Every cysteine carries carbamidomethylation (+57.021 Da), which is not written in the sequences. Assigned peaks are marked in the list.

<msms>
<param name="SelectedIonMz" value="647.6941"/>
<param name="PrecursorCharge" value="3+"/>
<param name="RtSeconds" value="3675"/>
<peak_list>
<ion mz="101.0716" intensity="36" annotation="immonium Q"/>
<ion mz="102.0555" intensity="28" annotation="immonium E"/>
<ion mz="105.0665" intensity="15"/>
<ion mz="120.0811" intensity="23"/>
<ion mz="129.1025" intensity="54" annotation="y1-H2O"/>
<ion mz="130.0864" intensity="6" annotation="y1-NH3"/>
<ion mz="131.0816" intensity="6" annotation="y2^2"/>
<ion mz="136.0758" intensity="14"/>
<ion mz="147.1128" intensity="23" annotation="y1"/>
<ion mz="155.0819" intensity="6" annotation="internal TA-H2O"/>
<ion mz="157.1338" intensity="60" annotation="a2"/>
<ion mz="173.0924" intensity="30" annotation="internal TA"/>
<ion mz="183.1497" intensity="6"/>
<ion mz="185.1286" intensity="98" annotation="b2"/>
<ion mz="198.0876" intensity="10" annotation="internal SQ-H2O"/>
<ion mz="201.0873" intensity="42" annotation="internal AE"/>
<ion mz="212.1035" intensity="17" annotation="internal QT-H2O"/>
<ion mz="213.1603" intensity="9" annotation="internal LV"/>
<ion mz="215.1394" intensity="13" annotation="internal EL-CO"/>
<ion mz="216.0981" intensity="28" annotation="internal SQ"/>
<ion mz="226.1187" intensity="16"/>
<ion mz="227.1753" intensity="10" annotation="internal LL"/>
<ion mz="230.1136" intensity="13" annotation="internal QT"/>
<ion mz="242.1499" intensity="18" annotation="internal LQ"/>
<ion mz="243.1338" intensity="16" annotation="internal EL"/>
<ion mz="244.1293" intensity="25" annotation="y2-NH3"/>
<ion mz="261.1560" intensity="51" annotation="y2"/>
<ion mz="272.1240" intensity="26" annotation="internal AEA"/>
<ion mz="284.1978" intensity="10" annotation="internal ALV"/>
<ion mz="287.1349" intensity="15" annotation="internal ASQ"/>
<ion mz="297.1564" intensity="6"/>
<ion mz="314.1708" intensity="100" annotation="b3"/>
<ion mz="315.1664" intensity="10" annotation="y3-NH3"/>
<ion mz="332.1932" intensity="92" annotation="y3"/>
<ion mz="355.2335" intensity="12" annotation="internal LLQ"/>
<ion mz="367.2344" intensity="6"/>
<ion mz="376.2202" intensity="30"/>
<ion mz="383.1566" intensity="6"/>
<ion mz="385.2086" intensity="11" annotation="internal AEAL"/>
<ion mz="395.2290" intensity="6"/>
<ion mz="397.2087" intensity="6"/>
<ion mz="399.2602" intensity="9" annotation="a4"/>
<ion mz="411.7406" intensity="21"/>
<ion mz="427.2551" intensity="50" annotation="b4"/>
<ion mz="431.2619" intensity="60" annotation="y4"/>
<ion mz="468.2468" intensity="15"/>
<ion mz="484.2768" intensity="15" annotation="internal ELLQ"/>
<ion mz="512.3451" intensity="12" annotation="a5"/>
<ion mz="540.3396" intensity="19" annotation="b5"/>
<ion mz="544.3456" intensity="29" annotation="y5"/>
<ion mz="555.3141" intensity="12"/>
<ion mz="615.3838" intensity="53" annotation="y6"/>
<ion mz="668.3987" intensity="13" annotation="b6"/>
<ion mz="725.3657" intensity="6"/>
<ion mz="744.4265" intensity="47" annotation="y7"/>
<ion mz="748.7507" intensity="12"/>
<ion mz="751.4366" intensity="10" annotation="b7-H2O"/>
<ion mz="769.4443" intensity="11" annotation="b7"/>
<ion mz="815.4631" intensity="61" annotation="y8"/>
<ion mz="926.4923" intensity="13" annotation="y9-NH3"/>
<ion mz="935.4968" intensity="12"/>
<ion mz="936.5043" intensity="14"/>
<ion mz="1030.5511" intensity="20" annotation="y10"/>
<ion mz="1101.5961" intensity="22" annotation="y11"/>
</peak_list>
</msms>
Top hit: LAELLQTAASQAEALVANK (prob. 0.99)
PTMs: none
Formula: C84H145N23O29
Monoisotopic mass: 1940.0579 Da
Precursor error: +1.3 ppm
Explained intensity: 85%
Backbone bonds with an ion: 16 of 18
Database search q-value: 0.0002
Neutral mass: 1940.060 Da
Order not fixed by the main ion series: L1-A2, S10-Q11

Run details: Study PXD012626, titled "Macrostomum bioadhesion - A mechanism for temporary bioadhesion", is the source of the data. This sample is of Macrostomum lignano origin. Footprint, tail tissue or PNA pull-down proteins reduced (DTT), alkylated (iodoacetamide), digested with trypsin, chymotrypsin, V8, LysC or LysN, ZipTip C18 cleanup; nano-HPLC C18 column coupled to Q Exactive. Experimental condition: strain: DV1; material: tail tissue; extract: deglycosylated. Protein cleavage by trypsin. How were the spectra acquired? On Q Exactive, using HCD.